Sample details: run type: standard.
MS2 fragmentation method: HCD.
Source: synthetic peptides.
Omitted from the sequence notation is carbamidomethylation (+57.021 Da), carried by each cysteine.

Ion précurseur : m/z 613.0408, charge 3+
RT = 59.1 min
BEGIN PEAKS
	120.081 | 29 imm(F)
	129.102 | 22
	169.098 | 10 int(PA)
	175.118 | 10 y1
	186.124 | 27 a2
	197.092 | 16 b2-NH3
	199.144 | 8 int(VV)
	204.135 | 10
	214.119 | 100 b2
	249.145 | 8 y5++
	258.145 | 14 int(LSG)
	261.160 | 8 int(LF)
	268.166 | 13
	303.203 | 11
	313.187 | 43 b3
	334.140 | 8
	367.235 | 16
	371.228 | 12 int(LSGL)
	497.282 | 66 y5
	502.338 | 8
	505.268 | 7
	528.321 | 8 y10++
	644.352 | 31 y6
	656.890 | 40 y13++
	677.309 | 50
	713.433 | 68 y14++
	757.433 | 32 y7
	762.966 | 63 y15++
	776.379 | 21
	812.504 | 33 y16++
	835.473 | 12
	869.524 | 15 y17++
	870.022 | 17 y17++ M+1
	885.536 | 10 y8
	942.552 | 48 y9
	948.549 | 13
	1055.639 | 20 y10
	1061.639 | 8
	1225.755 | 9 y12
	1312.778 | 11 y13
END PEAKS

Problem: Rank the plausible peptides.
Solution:
#1 VNVVLSGLLGKLFPGPAR [0.99]

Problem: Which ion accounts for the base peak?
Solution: For m/z 214.119, the assignment is b2: the first 2 residues (VN), charge 1+.